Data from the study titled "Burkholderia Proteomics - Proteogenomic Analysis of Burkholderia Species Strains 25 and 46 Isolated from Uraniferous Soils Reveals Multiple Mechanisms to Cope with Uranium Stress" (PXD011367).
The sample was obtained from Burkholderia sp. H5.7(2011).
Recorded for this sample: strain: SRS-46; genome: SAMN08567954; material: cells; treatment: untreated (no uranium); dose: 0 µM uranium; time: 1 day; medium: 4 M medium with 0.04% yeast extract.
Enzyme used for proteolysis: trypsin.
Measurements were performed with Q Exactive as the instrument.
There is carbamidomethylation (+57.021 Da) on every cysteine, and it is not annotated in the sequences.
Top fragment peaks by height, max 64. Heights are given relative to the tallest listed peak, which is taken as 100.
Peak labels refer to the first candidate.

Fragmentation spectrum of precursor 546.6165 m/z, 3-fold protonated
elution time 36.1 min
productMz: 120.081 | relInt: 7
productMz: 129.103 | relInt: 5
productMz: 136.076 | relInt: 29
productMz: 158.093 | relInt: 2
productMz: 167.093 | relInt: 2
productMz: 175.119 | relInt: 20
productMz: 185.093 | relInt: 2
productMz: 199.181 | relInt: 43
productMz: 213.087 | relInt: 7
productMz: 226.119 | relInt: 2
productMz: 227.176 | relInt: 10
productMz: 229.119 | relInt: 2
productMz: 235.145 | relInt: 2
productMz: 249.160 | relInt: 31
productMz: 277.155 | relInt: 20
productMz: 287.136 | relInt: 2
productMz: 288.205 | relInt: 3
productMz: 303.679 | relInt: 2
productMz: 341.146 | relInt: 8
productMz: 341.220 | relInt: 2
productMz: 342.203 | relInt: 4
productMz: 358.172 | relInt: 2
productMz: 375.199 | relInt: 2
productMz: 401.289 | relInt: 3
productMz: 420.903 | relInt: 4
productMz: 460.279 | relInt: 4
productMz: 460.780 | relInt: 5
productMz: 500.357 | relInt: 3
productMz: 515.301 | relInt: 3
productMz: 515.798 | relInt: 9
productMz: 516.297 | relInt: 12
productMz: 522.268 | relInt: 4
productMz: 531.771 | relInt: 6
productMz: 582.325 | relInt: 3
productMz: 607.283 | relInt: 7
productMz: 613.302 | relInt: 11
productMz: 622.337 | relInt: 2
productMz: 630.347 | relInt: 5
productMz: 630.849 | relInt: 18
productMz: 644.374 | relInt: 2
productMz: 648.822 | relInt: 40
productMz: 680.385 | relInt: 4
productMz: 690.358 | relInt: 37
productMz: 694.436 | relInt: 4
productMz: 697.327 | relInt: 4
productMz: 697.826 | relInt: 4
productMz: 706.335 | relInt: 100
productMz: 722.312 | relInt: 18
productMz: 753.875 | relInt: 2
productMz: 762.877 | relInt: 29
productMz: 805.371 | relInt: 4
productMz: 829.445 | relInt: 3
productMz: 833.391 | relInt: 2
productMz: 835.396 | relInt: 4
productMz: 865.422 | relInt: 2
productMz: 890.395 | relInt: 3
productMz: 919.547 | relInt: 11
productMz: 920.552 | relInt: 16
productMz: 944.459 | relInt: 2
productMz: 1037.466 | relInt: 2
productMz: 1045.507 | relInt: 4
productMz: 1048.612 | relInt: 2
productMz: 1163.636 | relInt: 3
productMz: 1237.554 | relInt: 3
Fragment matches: {"175.119": "y1 +R", "375.199": "y3 +AE", "522.268": "y4 +F", "690.358": "y6 +PA", "531.771": "y9^2+ +TRD", "613.302": "y10^2+ +Y", "648.822": "y11^2+ +A", "706.335": "y12^2+ +D", "762.877": "y13^2+ +L", "227.176": "b2 +LL", "342.203": "b3 +D", "158.093": "y1-17", "287.136": "y2-17", "358.172": "y3-17", "944.459": "y8-17", "1045.507": "y9-17", "697.327": "y12-18^2+", "697.826": "y12-17^2+", "753.875": "y13-18^2+", "199.181": "a2", "185.093": "internal DP-28", "213.087": "internal DP", "229.119": "internal LD", "120.081": "immonium F", "136.076": "immonium Y"}
What it could be:
  LLDAYTRDPAFAER [99%]
PTMs: none
Formula: C73H112N20O23
Calculated monoisotopic mass: 1636.8209 Da
Precursor error: +4.1 ppm
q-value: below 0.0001